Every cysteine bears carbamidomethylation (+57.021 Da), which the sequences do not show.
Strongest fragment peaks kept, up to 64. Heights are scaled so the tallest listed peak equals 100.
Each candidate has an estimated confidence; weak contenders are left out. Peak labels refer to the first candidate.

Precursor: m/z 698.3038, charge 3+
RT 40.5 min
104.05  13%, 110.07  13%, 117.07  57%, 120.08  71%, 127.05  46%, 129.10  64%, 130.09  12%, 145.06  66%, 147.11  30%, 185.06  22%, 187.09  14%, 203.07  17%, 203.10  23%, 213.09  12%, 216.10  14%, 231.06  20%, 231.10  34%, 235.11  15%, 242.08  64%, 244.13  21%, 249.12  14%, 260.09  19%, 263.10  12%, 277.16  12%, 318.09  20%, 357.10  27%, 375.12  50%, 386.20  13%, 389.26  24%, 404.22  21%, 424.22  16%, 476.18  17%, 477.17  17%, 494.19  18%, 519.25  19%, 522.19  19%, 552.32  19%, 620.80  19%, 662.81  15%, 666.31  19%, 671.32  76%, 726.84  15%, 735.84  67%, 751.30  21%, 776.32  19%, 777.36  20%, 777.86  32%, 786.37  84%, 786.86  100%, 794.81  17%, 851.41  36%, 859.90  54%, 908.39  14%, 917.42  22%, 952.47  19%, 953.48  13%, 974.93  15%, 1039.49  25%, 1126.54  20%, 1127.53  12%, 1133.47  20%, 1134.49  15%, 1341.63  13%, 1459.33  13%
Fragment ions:
147.11  y1
404.22  y3
519.25  y4
666.31  y5
952.47  y8
1126.54  y10
620.80  y11²⁺
1341.63  y12
671.32  y12²⁺
735.84  y13²⁺
786.37  y14²⁺
859.90  y15²⁺
917.42  y16²⁺
974.93  y17²⁺
145.06  b2
260.09  b3
375.12  b4
522.19  b5
129.10  y1-H2O
130.09  y1-NH3
386.20  y3-H2O
662.81  y12-NH3²⁺
726.84  y13-H2O²⁺
777.36  y14-H2O²⁺
777.86  y14-NH3²⁺
127.05  b2-H2O
242.08  b3-H2O
357.10  b4-H2O
117.07  a2
494.19  a5
185.06  internal SD-H2O
203.07  internal SD
203.10  internal TE-CO
213.09  internal TE-H2O
216.10  internal TN
231.06  internal DD
231.10  internal TE
235.11  internal DF-CO
249.12  internal FT
263.10  internal DF
318.09  internal SDD
120.08  imm F
786.86  y14²⁺+i
Proposed peptide: GSDDFTETNSSTGKFDQEK
Estimated probability: 0.99
Chemical formula: C86H129N23O38
Calculated mass: 2091.8869 Da
Precursor error: +1.3 ppm
Share of listed intensity explained: 79%
Cleavages seen: 13 of 18
Precursor neutral mass: 2091.890 Da
Order not shown by the fragments: G1-S2, T12-K14, Q17-E18

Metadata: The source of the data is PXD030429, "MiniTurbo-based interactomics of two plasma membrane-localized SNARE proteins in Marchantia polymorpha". Sample species: Marchantia polymorpha. enzyme=trypsin. The peptide ions were fragmented by HCD; the mass spectrometer was Q Exactive.